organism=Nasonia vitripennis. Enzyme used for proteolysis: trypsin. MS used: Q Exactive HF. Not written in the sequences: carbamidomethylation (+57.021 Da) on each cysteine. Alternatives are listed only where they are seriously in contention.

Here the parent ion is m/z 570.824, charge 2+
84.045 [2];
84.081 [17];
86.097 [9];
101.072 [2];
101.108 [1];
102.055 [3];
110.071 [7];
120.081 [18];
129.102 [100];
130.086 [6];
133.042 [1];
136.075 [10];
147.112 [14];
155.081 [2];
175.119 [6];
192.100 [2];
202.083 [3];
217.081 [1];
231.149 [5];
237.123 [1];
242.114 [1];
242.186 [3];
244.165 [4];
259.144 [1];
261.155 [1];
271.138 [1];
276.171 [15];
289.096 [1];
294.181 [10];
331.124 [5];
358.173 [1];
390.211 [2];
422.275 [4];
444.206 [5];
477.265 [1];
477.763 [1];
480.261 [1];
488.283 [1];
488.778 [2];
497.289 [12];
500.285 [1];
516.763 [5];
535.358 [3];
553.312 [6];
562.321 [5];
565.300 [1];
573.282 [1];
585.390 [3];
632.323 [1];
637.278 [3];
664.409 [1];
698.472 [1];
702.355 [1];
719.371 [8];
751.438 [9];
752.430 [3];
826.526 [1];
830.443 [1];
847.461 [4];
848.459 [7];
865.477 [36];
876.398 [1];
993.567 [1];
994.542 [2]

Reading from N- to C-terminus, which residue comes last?
Residue: lysine (K).

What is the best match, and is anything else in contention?
FKNSEIKFK 0.99

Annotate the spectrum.
147.112 [y1], 294.181 [y2], 422.275 [y3], 535.358 [y4], 664.409 [y5], 751.438 [y6], 865.477 [y7], 993.567 [y8], 497.289 [y8++], 276.171 [b2], 390.211 [b3], 719.371 [b6], 847.461 [b7], 994.542 [b8], 129.102 [y1-H2O], 130.086 [y1-NH3], 848.459 [y7-NH3], 488.283 [y8-H2O++], 488.778 [y8-NH3++], 259.144 [b2-NH3], 702.355 [b6-NH3], 830.443 [b7-NH3], 202.083 [int(NS)], 217.081 [int(SE)], 242.186 [int(IK)], 331.124 [int(NSE)], 444.206 [int(NSEI)], 84.045 [immonium E-H2O], 84.081 [immonium K-NH3], 86.097 [immonium L/I], 101.108 [immonium K], 102.055 [immonium E], 120.081 [immonium F]